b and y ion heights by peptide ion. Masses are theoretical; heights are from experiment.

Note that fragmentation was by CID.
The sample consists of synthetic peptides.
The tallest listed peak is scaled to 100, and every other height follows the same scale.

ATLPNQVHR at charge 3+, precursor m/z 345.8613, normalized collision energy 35
173.092 11 b(2)
175.119 4 y(1)
206.127 1 y(3) 2+
270.156 1 y(4) 2+
286.176 2 b(3)
312.178 2 y(2)
327.178 3 y(5) 2+
375.704 82 y(6) 2+
383.229 1 b(4)
411.246 3 y(3)
431.233 2 b(8) 2+
432.246 100 y(7) 2+
482.770 11 y(8) 2+
497.272 1 b(5)
539.305 1 y(4)
625.330 1 b(6)
653.348 1 y(5)
750.401 1 y(6)

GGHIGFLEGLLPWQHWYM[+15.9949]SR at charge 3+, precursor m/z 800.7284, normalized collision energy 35
252.109 30 b(3)
262.151 2 y(2)
285.145 1 b(6) 2+
365.193 35 b(4)
406.208 1 b(8) 2+
409.186 3 y(3)
422.215 13 b(5)
434.719 2 b(9) 2+
448.198 9 y(6) 2+
491.261 4 b(10) 2+
512.227 2 y(7) 2+
547.803 3 b(11) 2+
569.283 21 b(6)
572.250 21 y(4)
596.330 1 b(12) 2+
605.267 3 y(8) 2+
653.793 100 y(9) 2+
682.367 23 b(7)
689.369 3 b(13) 2+
710.335 42 y(10) 2+
753.399 4 b(14) 2+
758.329 28 y(5)
766.877 6 y(11) 2+
795.388 1 y(12) 2+
811.410 21 b(8)
821.928 9 b(15) 2+
859.909 44 y(13) 2+
868.431 10 b(9)
895.388 33 y(6)
916.451 64 y(14) 2+
981.515 36 b(10)
996.499 5 b(17) 2+
1023.447 14 y(7)
1070.017 4 b(18) 2+
1094.599 71 b(11)
1113.533 2 b(19) 2+
1143.568 1 y(18) 2+
1191.652 1 b(12)
1209.526 6 y(8)
1306.579 58 y(9)
1377.731 3 b(13)
1419.663 7 y(10)
1505.790 3 b(14)
1589.768 1 y(12)
1642.849 1 b(15)
1718.811 1 y(13)
1828.928 1 b(16)

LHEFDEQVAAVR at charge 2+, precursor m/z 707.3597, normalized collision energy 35
251.150 36 b(2)
274.187 3 y(2)
322.198 2 y(6) 2+
345.224 8 y(3)
380.193 26 b(3)
386.169 1 b(6) 2+
416.262 16 y(4)
444.233 1 y(8) 2+
450.198 4 b(7) 2+
515.330 11 y(5)
527.261 7 b(4)
535.251 2 b(9) 2+
582.288 4 y(10) 2+
620.304 4 b(11) 2+
642.288 3 b(5)
643.389 22 y(6)
650.818 62 y(11) 2+
771.331 7 b(6)
772.431 20 y(7)
887.458 24 y(8)
899.389 11 b(7)
998.458 15 b(8)
1034.526 56 y(9)
1069.495 13 b(9)
1140.532 5 b(10)
1163.569 100 y(10)
1239.600 11 b(11)
1300.628 1 y(11)

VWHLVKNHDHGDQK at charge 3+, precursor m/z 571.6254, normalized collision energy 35
212.111 1 b(3) 2+
224.114 1 y(4) 2+
275.171 12 y(2)
286.155 4 b(2)
292.643 1 y(5) 2+
350.156 1 y(6) 2+
382.234 1 b(6) 2+
390.198 1 y(3)
418.686 1 y(7) 2+
423.214 7 b(3)
439.256 2 b(7) 2+
447.220 2 y(4)
475.707 2 y(8) 2+
536.298 7 b(4)
539.755 15 y(9) 2+
565.299 13 b(9) 2+
584.279 6 y(5)
589.289 6 y(10) 2+
633.828 1 b(10) 2+
635.366 2 b(5)
645.831 13 y(11) 2+
662.339 1 b(11) 2+
699.306 1 y(6)
714.361 32 y(12) 2+
719.852 100 b(12) 2+
763.461 1 b(6)
783.882 9 b(13) 2+
807.400 3 y(13) 2+
836.365 1 y(7)
877.504 1 b(7)
950.407 1 y(8)
1014.563 1 b(8)
1129.590 1 b(9)
1177.571 1 y(10)
1427.714 1 y(12)

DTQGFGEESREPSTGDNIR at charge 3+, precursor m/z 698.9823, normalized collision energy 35
217.082 2 b(2)
259.140 1 y(4) 2+
288.203 1 y(2)
338.175 1 y(6) 2+
345.140 4 b(3)
402.162 13 b(4)
402.246 13 y(3)
430.217 32 y(8) 2+
494.738 3 y(9) 2+
517.273 4 y(4)
549.230 22 b(5)
554.239 8 b(10) 2+
572.789 15 y(10) 2+
574.294 15 y(5)
606.252 5 b(6)
616.305 29 y(11) 2+
618.760 38 b(11) 2+
667.286 10 b(12) 2+
675.342 19 y(6)
680.826 41 y(12) 2+
710.802 3 b(13) 2+
735.294 4 b(7)
745.348 15 y(13) 2+
761.326 10 b(14) 2+
762.374 10 y(7)
773.858 100 y(14) 2+
789.837 4 b(15) 2+
847.350 40 b(16) 2+
847.392 40 y(15) 2+
859.427 39 y(8)
864.337 6 b(8)
875.903 81 y(16) 2+
904.372 4 b(17) 2+
939.932 34 y(17) 2+
951.369 6 b(9)
960.914 3 b(18) 2+
988.469 5 y(9)
990.456 1 y(18) 2+
1107.470 2 b(10)
1144.571 1 y(10)
1231.603 1 y(11)
1236.513 14 b(11)
1420.598 1 b(13)

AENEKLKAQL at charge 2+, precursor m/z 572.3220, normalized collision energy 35
201.087 15 b(2)
260.160 5 y(2)
315.130 7 b(3)
331.198 9 y(3)
343.179 1 b(6) 2+
350.739 1 y(6) 2+
407.227 3 b(7) 2+
415.261 6 y(7) 2+
442.745 6 b(8) 2+
444.173 21 b(4)
459.293 36 y(4)
472.282 100 y(8) 2+
506.775 77 b(9) 2+
536.803 19 y(9) 2+
572.267 1 b(5)
572.377 1 y(5)
685.352 31 b(6)
700.472 35 y(6)
813.446 27 b(7)
829.514 12 y(7)
884.484 19 b(8)
943.557 17 y(8)
1012.542 2 b(9)
1072.600 1 y(9)

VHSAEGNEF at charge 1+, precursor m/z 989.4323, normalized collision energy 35
295.129 1 y(2)
324.167 4 b(3)
395.204 7 b(4)
409.172 1 y(3)
466.193 3 y(4)
524.246 21 b(5)
581.268 9 b(6)
595.236 9 y(5)
666.273 15 y(6)
695.311 30 b(7)
753.305 24 y(7)
824.353 100 b(8)
890.364 13 y(8)

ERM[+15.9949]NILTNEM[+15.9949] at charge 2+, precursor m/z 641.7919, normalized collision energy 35
286.151 2 b(2)
295.096 12 y(2)
409.139 28 y(3)
433.186 2 b(3)
437.726 1 b(7) 2+
510.186 85 y(4)
547.229 4 b(4)
559.269 11 b(9) 2+
577.271 4 y(9) 2+
623.271 100 y(5)
660.313 65 b(5)
736.355 4 y(6)
773.397 76 b(6)
850.398 2 y(7)
874.445 34 b(7)
988.488 16 b(8)
997.433 4 y(8)
1117.531 21 b(9)

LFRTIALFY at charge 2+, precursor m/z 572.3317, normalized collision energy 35
182.081 16 y(1)
259.658 1 b(4) 2+
261.160 7 b(2)
316.200 1 b(5) 2+
329.150 69 y(2)
351.719 1 b(6) 2+
408.261 6 b(7) 2+
417.261 7 b(3)
442.234 8 y(3)
442.255 8 y(7) 2+
481.795 72 b(8) 2+
513.271 7 y(4)
518.309 2 b(4)
626.355 1 y(5)
631.393 13 b(5)
702.430 22 b(6)
727.403 3 y(6)
815.514 100 b(7)
883.504 4 y(7)
962.582 52 b(8)
1030.572 1 y(8)

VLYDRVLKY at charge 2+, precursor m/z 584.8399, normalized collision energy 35
182.081 6 y(1)
213.160 13 b(2)
310.176 19 y(2)
324.179 1 b(5) 2+
339.719 1 y(5) 2+
373.713 2 b(6) 2+
376.223 1 b(3)
397.232 2 y(6) 2+
423.260 5 y(3)
478.764 30 y(7) 2+
491.250 9 b(4)
494.303 100 b(8) 2+
522.329 2 y(4)
535.306 23 y(8) 2+
647.351 10 b(5)
678.430 13 y(5)
746.420 14 b(6)
793.457 9 y(6)
859.504 96 b(7)
956.520 44 y(7)
987.599 12 b(8)
1069.604 2 y(8)

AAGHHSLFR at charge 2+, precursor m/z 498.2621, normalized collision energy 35
143.081 1 b(2)
169.085 1 b(4) 2+
175.119 12 y(1)
322.187 13 y(2)
330.185 6 y(5) 2+
337.162 30 b(4)
398.714 42 y(6) 2+
411.206 6 b(8) 2+
427.225 53 y(7) 2+
435.271 12 y(3)
462.744 24 y(8) 2+
474.221 26 b(5)
522.303 62 y(4)
561.253 7 b(6)
659.362 100 y(5)
674.337 7 b(7)
796.421 4 y(6)
821.405 11 b(8)
853.443 6 y(7)

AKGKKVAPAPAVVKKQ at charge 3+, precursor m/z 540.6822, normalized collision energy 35
193.132 1 b(4) 2+
200.139 5 b(2)
251.671 1 y(4) 2+
257.161 2 b(3)
257.179 2 b(5) 2+
275.171 6 y(2)
301.205 1 y(5) 2+
306.713 1 b(6) 2+
342.232 2 b(7) 2+
385.250 100 y(7) 2+
385.256 100 b(4)
390.758 12 b(8) 2+
403.266 6 y(3)
420.769 1 y(8) 2+
426.277 40 b(9) 2+
469.295 15 y(9) 2+
474.803 14 b(10) 2+
502.335 18 y(4)
504.814 7 y(10) 2+
510.322 19 b(11) 2+
513.351 3 b(5)
554.348 2 y(11) 2+
559.856 11 b(12) 2+
601.403 20 y(5)
609.390 9 b(13) 2+
612.419 4 b(6)
618.395 14 y(12) 2+
672.440 13 y(6)
673.438 16 b(14) 2+
682.443 3 y(13) 2+
683.456 15 b(7)
710.954 66 y(14) 2+
737.485 30 b(15) 2+
769.493 29 y(7)
775.001 1 y(15) 2+
780.509 2 b(8)
840.530 2 y(8)
851.546 47 b(9)
937.583 3 y(9)
948.599 1 b(10)
1008.620 1 y(10)
1019.636 1 b(11)
1107.688 1 y(11)
1118.704 1 b(12)
1217.773 1 b(13)
1345.868 1 b(14)

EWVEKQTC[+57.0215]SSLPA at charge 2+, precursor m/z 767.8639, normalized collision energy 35
300.192 2 y(3)
316.129 1 b(2)
387.224 1 y(4)
415.198 2 b(3)
451.224 1 b(7) 2+
474.256 3 y(5)
496.247 1 y(9) 2+
531.240 1 b(8) 2+
544.240 3 b(4)
560.769 1 y(10) 2+
610.303 3 y(11) 2+
618.272 6 b(10) 2+
634.286 5 y(6)
672.335 3 b(5)
674.814 17 b(11) 2+
703.343 2 y(12) 2+
723.340 5 b(12) 2+
735.334 4 y(7)
800.394 2 b(6)
863.393 2 y(8)
901.441 5 b(7)
991.488 5 y(9)
1061.472 5 b(8)
1120.530 4 y(10)
1148.504 3 b(9)
1219.599 3 y(11)
1235.536 5 b(10)
1348.620 100 b(11)
1405.678 1 y(12)